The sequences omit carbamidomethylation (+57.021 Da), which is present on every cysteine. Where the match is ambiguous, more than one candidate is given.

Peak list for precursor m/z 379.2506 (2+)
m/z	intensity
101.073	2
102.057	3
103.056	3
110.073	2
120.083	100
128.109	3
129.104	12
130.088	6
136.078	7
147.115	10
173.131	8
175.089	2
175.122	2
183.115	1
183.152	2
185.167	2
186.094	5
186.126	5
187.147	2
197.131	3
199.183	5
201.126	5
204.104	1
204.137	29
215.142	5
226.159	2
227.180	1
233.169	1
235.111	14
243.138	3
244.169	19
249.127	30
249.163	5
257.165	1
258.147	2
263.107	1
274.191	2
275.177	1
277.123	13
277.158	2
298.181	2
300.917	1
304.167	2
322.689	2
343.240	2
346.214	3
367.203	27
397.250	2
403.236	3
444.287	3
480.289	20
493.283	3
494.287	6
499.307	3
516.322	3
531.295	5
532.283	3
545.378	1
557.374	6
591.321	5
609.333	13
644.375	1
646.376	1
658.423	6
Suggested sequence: VTITVPK
P(correct): 98%
Modified residues: none; Error: +16.0 ppm; Backbone bonds with an ion: 6 of 6; Measured neutral mass: 756.487 Da
Annotated peaks:
y2	244.169
y1-18	129.104
y1	147.115
a2	173.131
y5	557.374
y6	658.423
y1-17	130.088
b2	201.126
y4	444.287
b4-18	397.250
y2-18	226.159
y3	343.240
b2-18	183.115

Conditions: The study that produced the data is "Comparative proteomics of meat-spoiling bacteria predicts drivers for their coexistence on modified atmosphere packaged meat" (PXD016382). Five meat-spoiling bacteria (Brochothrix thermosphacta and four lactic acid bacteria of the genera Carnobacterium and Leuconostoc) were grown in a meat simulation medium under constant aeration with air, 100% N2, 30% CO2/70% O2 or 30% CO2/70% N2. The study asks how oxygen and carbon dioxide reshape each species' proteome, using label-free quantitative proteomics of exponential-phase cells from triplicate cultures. Protease used: trypsin. The peptide ions were fragmented by HCD; the mass spectrometer was Q Exactive HF-X.